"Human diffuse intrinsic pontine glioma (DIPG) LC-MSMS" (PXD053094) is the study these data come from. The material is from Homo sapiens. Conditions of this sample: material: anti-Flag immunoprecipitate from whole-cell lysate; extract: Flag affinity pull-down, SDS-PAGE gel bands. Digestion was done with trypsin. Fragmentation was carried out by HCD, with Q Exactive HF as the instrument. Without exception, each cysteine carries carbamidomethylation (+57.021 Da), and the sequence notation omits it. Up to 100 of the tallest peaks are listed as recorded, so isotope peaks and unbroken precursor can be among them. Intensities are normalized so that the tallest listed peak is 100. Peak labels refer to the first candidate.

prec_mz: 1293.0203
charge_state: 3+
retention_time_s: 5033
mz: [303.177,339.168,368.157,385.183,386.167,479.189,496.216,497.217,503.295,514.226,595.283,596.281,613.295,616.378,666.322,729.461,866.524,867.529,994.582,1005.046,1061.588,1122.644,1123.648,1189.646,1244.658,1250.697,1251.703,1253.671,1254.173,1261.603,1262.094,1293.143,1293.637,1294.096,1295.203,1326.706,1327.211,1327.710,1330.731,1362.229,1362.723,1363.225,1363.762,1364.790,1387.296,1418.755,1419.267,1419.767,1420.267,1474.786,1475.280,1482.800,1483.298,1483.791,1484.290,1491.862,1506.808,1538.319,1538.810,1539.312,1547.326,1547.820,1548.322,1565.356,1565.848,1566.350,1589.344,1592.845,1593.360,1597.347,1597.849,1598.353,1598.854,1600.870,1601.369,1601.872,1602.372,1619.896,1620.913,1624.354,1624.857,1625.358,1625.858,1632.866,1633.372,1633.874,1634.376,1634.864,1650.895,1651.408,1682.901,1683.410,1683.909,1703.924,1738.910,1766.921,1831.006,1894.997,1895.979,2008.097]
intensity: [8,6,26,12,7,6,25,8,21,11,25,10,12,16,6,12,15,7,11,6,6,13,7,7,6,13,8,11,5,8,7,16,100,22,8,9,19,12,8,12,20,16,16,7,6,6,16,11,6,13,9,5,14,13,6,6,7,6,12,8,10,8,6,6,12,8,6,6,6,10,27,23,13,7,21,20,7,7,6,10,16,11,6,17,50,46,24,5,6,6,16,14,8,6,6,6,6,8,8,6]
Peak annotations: y2 (303.18) | b3-H2O (368.16) | QQQ internal (385.18) | b3 (386.17) | b4-H2O (496.22) | b4-H2O isotope (497.22) | y4 (503.30) | b4 (514.23) | b5-H2O (595.28) | b5-H2O isotope (596.28) | b5 (613.30) | y5 (616.38) | b6-H2O (666.32) | y6 (729.46) | y7 (866.52) | y7 isotope (867.53) | y8 (994.58) | y9 (1122.64) | y9 isotope (1123.65) | y20-NH3++ (1244.66) | y10 (1250.70) | y10 isotope (1251.70) | y21++ (1326.71) | y21++ isotope (1327.21) | y21++ 2nd isotope (1327.71) | y22++ (1362.23) | y22++ isotope (1362.72) | y22++ 2nd isotope (1363.23) | y23++ (1418.76) | y23++ isotope (1419.27) | y23++ 2nd isotope (1419.77) | y23++ 3rd isotope (1420.27) | y24++ (1482.80) | y24++ isotope (1483.30) | y24++ 2nd isotope (1483.79) | y24++ 3rd isotope (1484.29) | y25-NH3++ (1538.32) | y25-NH3++ isotope (1538.81) | y25-NH3++ 2nd isotope (1539.31) | y26-CH4SO++ (1565.36) | y26-CH4SO++ isotope (1565.85) | y26-CH4SO++ 2nd isotope (1566.35) | y26++ (1597.35) | y26++ isotope (1597.85) | y26++ 2nd isotope (1598.35) | y26++ 3rd isotope (1598.85) | y27-CH4SO++ (1600.87) | y27-CH4SO++ isotope (1601.37) | y27-CH4SO++ 2nd isotope (1601.87) | y27-CH4SO++ 3rd isotope (1602.37) | y13 (1619.90) | y27-NH3++ (1624.35) | y27-NH3++ isotope (1624.86) | y27-NH3++ 2nd isotope (1625.36) | y27-NH3++ 3rd isotope (1625.86) | y27++ (1632.87) | y27++ isotope (1633.37) | y27++ 2nd isotope (1633.87) | y27++ 3rd isotope (1634.38) | y14 (1766.92) | y15-CH4SO (1831.01) | y15 (1895.00) | y16 (2008.10)
Assignment: EQQQVATQQLAFQQQLLQM(ox)QQLQQQHLLSLQR [confident, 99%]
Modified residues: oxidation on M19; Monoisotopic mass: 3876.0065 Da; Intensity explained: 68%; Bond coverage: 20 of 31; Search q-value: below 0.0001; From protein: Forkhead box protein P1 (FOXP1, Q9H334); Organism: Homo sapiens; Order not fixed by the main ion series: E1-Q3, T7-Q8, F12-L16, Q20-L22, S29-L30, Q31-R32